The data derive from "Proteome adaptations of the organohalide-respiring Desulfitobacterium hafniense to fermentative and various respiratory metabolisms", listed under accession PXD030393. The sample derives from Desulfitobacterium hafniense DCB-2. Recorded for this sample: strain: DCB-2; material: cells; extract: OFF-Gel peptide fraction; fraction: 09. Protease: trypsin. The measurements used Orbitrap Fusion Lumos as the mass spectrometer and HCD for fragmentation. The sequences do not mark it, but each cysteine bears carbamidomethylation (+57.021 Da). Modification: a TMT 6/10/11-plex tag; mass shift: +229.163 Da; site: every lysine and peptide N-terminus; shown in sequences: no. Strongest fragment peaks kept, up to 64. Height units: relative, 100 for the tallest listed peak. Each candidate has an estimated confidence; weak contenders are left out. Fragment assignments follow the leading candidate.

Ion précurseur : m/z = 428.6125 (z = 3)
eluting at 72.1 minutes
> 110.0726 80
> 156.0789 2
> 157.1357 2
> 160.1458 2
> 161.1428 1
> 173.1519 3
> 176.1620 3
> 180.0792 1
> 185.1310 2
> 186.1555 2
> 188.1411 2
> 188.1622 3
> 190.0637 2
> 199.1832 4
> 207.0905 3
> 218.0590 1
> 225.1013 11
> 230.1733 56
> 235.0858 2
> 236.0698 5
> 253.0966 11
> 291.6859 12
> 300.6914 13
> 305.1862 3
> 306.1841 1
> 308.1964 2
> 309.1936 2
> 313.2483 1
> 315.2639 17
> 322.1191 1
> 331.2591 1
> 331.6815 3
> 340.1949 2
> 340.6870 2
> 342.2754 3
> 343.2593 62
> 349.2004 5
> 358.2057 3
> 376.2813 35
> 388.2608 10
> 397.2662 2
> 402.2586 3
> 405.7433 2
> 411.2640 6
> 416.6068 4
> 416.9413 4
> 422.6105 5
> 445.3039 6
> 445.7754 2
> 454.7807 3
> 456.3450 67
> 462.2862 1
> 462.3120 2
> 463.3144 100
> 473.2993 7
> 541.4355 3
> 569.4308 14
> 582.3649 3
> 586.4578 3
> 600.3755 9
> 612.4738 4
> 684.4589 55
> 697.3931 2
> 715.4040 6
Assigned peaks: y1 +K = 376.2813, y2 +S = 463.3144, y3 +H = 600.3755, y3++ = 300.6914, y4 +D = 715.4040, y4++ = 358.2057, b1 +L = 343.2593, b2 +L = 456.3450, b3 +I = 569.4308, b4 +D = 684.4589, b5++ +H = 411.2640, b6++ +S = 454.7807, y2-H2O = 445.3039, y3-H2O = 582.3649, y3-H2O++ = 291.6859, y4-H2O = 697.3931, y4-H2O++ = 349.2004, y5-H2O++ = 405.7433, y6-H2O++ = 462.2862, b5-H2O++ = 402.2586, b6-H2O++ = 445.7754, a1 = 315.2639, a3 = 541.4355, parent-H2O+++ = 422.6105, HS-H2O internal = 207.0905, HS internal = 225.1013, DH internal = 253.0966, imm H = 110.0726, cleaved tag = 230.1733
Interpretation: LLIDHSK (very strong, 99%)
Formula: C53[13C]8H104N12[15N]2O15 | Theoretical neutral mass: 1282.8015 Da | Mass error: +11.0 ppm | Matched intensity: 86% | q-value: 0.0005 | Protein: Transcriptional regulator, XRE family (Dhaf_1034, B8FZM0) | Stretches of unproven order: none